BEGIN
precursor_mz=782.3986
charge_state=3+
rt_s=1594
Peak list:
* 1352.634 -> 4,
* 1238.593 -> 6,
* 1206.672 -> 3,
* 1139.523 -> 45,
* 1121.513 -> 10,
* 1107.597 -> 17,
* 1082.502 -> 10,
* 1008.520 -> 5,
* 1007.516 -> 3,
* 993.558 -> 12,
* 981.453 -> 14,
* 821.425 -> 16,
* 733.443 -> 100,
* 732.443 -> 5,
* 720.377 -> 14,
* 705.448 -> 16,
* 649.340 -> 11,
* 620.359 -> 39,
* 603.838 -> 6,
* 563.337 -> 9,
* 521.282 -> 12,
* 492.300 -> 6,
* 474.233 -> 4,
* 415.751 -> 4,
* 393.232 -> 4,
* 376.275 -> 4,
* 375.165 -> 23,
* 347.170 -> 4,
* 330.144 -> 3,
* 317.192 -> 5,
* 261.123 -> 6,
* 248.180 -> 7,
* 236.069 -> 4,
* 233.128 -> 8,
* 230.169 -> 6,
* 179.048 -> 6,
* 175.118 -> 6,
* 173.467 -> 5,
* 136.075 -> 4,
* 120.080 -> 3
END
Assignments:
120.08 → Imm-F
136.08 → Imm-Y
175.12 → y1
230.17 → whole tag
233.13 → PY-CO internal
261.12 → PY internal
317.19 → y3
347.17 → GFAA internal
375.17 → PYN internal
393.23 → b1
474.23 → PYNV internal
492.30 → b2
521.28 → y5
563.34 → b3
620.36 → b4
649.34 → y6
705.45 → a5
720.38 → y7
733.44 → b5
821.43 → y8
981.45 → y9
993.56 → b7
1082.50 → y10
1107.60 → b8
1121.51 → y11-H2O
1139.52 → y11
1206.67 → b9
1238.59 → y12
1352.63 → y13
Suggested sequence: [TMT6plex]-YVAGLPYNVGTC[Carbamidomethyl]TAQGFAAR (0.99)
Modified residues: a TMT 6/10/11-plex tag on the N-terminus and carbamidomethylation on C12 | Elemental formula: C102[13C]4H162N27[15N]O30S | Theoretical neutral mass: 2344.1837 Da | Error: -4.1 ppm | Intensity explained: 89% | Protein: Putative cellulose binding protein (CTHT_0050130, G0SBF9) | Organism: Chaetomium thermophilum | Measured neutral mass: 2344.174 Da | Order not shown by the fragments: P6-Y7, G16-F17

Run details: Sample origin: Thermochaetoides thermophila. Sample details: strain: CGMCC 3.17990; material: mycelium; medium: CCM medium; time: 3 days growth; temperature: 30, 50 and 55 °C mixed in one TMT set; fraction: 13. The digest was prepared with trypsin. Fragmentation: HCD; instrument: Q Exactive Plus.